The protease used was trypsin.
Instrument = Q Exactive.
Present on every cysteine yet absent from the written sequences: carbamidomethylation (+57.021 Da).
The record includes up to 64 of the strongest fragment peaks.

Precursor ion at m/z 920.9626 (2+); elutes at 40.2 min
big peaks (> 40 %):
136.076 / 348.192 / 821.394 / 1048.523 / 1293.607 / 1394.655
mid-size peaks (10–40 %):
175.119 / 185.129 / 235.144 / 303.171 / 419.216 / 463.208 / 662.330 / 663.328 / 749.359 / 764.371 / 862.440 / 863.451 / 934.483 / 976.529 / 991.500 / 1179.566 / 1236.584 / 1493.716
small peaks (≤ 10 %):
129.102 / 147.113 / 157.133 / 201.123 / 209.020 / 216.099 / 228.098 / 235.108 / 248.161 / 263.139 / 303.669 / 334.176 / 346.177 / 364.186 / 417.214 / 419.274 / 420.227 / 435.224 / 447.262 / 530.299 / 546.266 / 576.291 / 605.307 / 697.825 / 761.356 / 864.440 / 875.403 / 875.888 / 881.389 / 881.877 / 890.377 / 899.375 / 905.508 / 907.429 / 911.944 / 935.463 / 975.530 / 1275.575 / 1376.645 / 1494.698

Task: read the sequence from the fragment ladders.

Precursor record: m/z 920.9626 | charge 2+ | neutral mass 1839.911 Da.

y series, C-terminal residue first, counted from water plus a proton (19.018):
y1 175.119: +156.101 = R
y3 463.208: +288.089 = a gap that may be C(+57.02) + Q (this step gives no order)
y4 576.291: +113.083 = L/I
y5 663.328: +87.037 = S
y6 764.371: +101.043 = T
y7 821.394: +57.023 = G
y8 934.483: +113.089 = L/I
y9 991.500: +57.017 = G
y10 1048.523: +57.023 = G
y11 1179.566: +131.043 = M
y12 1236.584: +57.018 = G
y13 1293.607: +57.023 = G
y14 1394.655: +101.048 = T
y15 1493.716: +99.061 = V
From the last y ion to the whole peptide (MH+): 347.20 = a gap, not read here

The b series is read from the N-terminus and starts from a proton (1.007):
b2 185.129: +184.122 = a gap that may be A + L/I (this step gives no order)
b3 348.192: +163.063 = Y
b4 447.262: +99.070 = V
b 907.429: +460.167 = a gap, not read here

From these steps alone: <gap 184.122>YVTGGMGGLGTSL<gap 288.089>R. Leu and Ile weigh the same, so both are written L.

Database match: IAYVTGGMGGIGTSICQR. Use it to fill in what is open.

IA weighs 184.121, for the gap of 184.122.
C[Carbamidomethyl]Q weighs 288.089, for the gap of 288.089.
Its calculated mass is 1839.897 Da, and the precursor gives 1839.911.

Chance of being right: 99%
Peak labels:
- imm. Y, 136.076
- a2, 157.133
- y1, 175.119
- b2, 185.129
- internal VT, 201.123
- internal TGG, 216.099
- internal AY, 235.108
- internal YV-CO, 235.144
- internal YV, 263.139
- internal AYV, 334.176
- internal YVT-H2O, 346.177
- b3, 348.192
- internal YVT, 364.186
- internal AYVT, 435.224
- b4, 447.262
- y3, 463.208
- b5-H2O, 530.299
- y4, 576.291
- y5, 663.328
- y14²⁺, 697.825
- y6, 764.371
- y7, 821.394
- b10, 907.429
- precursor-H2O²⁺, 911.944
- y8, 934.483
- y9, 991.500
- y10, 1048.523
- y11, 1179.566
- y12, 1236.584
- y13, 1293.607
- y14-H2O, 1376.645
- y14, 1394.655
- y15, 1493.716